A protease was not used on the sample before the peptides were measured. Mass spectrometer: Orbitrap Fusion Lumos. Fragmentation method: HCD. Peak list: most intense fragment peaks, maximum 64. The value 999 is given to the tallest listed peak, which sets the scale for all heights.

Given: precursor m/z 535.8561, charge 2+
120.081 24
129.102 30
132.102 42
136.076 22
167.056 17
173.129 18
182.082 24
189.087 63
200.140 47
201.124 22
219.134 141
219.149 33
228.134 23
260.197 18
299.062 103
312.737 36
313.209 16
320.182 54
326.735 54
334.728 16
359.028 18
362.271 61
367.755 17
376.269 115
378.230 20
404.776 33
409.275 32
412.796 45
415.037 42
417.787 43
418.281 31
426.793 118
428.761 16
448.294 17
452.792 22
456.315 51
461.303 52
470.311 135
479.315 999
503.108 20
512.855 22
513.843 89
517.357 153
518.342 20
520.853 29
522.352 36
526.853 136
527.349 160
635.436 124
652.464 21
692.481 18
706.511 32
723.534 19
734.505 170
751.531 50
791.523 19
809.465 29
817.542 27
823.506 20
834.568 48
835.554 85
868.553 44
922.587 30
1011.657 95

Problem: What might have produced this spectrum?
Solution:
- RRLLLVTSL (confidence 99%)

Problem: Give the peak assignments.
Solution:
- y1, 132.102
- internal TS, 189.087
- y2-H2O, 201.124
- y2, 219.134
- b2, 313.209
- y3, 320.182
- b5(2+), 326.735
- b6-NH3(2+), 367.755
- b6(2+), 376.269
- b7-H2O(2+), 417.787
- b7-NH3(2+), 418.281
- b7(2+), 426.793
- b8-H2O(2+), 461.303
- b8(2+), 470.311
- b4-NH3, 522.352
- precursor-H2O(2+), 526.853
- precursor-H2O(2+) isotope, 527.349
- b5-NH3, 635.436
- b5, 652.464
- a6, 723.534
- b6-NH3, 734.505
- b6, 751.531
- b7-H2O, 834.568
- b7-NH3, 835.554
- b8-NH3, 922.587

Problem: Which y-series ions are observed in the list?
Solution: y1, y2 and y3.

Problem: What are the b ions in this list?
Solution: b2, b5, b6, b7 and b8.

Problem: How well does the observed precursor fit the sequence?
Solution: Computed m/z 535.8559, giving +0.5 ppm error.

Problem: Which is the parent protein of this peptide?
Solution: Proline-rich acidic protein 1 (PRAP1, Q96NZ9), residues 2 to 10.